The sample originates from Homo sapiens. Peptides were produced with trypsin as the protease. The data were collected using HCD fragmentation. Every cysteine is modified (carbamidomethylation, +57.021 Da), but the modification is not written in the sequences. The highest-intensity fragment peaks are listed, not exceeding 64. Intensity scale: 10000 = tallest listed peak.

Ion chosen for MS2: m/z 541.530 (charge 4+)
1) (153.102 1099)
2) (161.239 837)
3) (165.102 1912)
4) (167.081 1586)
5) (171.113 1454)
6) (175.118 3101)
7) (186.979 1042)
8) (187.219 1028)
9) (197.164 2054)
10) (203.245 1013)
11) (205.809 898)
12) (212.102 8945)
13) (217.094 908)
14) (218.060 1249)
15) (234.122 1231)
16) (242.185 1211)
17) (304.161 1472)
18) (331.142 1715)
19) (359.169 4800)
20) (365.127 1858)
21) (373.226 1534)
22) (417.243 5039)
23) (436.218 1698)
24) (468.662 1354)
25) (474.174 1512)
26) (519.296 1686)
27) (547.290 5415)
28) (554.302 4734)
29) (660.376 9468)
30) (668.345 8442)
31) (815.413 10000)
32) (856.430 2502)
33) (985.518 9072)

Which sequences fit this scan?
KLMSSLPNFCGIFNHLER
ID confidence: probable, 90%

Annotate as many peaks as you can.
171.113 -> int GI, 175.118 -> y1, 212.102 -> int PN, 218.060 -> int CG, 242.185 -> b2, 304.161 -> y2, 331.142 -> int CGI, 359.169 -> int PNF, 365.127 -> int FCG, 373.226 -> b3, 417.243 -> y3, 519.296 -> a5, 547.290 -> b5, 554.302 -> y4, 660.376 -> b6, 668.345 -> y5, 815.413 -> y6, 985.518 -> y8

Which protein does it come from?
KH domain-containing RNA-binding protein QKI (QKI, Q96PU8), residues 26 to 43.

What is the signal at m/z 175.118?
It is y1 at m/z 175.118: the last residue (R), charge 1+.

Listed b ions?
b2, b3, b5 and b6.

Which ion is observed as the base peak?
It is y6 at m/z 815.413: the last 6 residues (FNHLER), charge 1+.